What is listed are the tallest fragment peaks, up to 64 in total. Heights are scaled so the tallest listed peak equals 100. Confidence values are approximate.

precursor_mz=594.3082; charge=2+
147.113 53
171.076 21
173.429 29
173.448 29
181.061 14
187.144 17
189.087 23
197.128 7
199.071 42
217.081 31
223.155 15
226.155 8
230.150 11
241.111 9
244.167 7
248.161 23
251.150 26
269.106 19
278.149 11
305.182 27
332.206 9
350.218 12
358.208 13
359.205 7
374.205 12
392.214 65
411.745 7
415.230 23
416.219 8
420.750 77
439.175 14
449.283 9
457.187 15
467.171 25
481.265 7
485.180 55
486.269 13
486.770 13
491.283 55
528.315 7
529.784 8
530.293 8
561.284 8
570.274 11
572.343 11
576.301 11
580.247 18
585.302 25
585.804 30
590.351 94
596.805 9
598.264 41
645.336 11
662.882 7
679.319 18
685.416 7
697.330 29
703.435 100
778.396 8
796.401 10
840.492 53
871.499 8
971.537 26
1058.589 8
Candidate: [Acetyl]-SSMHLVVSGTK
Reliability: fairly confident
Modifications: acetylation on the N-terminus | Theoretical neutral mass: 1186.6016 Da | Error: +0.2 ppm | Matched intensity: 78% | Bonds covered: 10 of 10 | Protein's organism: Clostridioides difficile | Order not shown by the fragments: none
Peak labels:
mz,ion
147.113,y1
189.087,a2
199.071,b2-H2O
217.081,b2
223.155,internal-HL-CO
230.150,y2-H2O
241.111,internal-MH-CO
248.161,y2
251.150,internal-HL
269.106,internal-MH
305.182,y3
350.218,internal-HLV
374.205,y4-H2O
392.214,y4
411.745,y8-H2O^2+
420.750,y8^2+
457.187,a4
467.171,b4-H2O
485.180,b4
486.269,y9^2+
486.770,y9^2+ M+1
491.283,y5
529.784,y10^2+
570.274,a5
572.343,y6-H2O
580.247,b5-H2O
585.302,p-H2O^2+
585.804,p-H2O^2+ M+1
590.351,y6
598.264,b5
679.319,b6-H2O
685.416,y7-H2O
697.330,b6
703.435,y7
778.396,b7-H2O
796.401,b7
840.492,y8
971.537,y9

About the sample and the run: Derived from Clostridioides difficile 630. Experimental condition: strain: 630; material: cell lysate; extract: RNA-bait pull-down eluate (streptavidin beads). Proteolytic enzyme: trypsin. Mass spectrometer Orbitrap Fusion, fragmentation HCD.